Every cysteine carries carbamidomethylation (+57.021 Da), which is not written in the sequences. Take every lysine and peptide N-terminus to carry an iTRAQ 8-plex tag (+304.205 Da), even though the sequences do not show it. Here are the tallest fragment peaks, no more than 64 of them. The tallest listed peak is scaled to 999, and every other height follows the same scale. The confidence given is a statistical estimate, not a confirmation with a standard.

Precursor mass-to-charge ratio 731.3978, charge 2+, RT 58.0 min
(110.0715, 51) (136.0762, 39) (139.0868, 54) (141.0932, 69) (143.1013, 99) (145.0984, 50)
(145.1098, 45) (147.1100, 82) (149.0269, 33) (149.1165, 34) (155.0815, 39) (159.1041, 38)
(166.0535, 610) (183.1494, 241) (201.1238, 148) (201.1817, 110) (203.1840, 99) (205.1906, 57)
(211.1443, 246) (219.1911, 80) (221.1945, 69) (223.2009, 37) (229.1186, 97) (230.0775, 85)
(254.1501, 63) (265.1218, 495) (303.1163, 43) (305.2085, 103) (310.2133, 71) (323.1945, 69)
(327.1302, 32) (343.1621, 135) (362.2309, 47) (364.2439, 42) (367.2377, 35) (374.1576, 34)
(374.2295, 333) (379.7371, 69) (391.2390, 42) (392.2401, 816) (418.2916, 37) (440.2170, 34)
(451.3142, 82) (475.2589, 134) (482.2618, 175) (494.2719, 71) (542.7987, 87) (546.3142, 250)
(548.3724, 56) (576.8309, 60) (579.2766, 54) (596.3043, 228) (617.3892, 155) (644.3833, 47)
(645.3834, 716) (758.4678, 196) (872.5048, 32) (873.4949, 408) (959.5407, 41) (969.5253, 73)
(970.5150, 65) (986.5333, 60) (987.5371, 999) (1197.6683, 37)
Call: SPGVIDNPLVM(ox) (very strong, 99%)
Share of listed intensity explained: 74% | Bonds covered: 8 of 10 | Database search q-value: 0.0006 | Neutral mass: 1460.781 Da
Marked peaks:
166.0535 → y1
265.1218 → y2
475.2589 → y4
392.2401 → b1
546.3142 → b3
645.3834 → b4
758.4678 → b5
873.4949 → b6
987.5371 → b7
1197.6683 → b9
201.1238 → y2-64
969.5253 → b7-18
970.5150 → b7-17
364.2439 → a1
617.3892 → a4
959.5407 → a7
155.0815 → internal-PG
183.1494 → internal-PL-28
211.1443 → internal-PL
229.1186 → internal-ID
230.0775 → internal-DN
254.1501 → internal-PGV
310.2133 → internal-PLV
327.1302 → internal-DNP
343.1621 → internal-IDN
482.2618 → internal-PGVID
596.3043 → internal-PGVIDN
305.2085 → intact tag

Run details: The sample originates from Sus scrofa domesticus. Conditions of this sample: run type: fraction series; strain: Duroc x Landrace x Large White crossbred; material: longissimus dorsi skeletal muscle; multiplexed diets: control (1.31% lysine), lysine deficiency (0.83% lysine), lysine rescue, pooled reference; fraction: 14. enzyme=trypsin. The mass spectrometer used was Orbitrap Fusion, with HCD as the fragmentation method.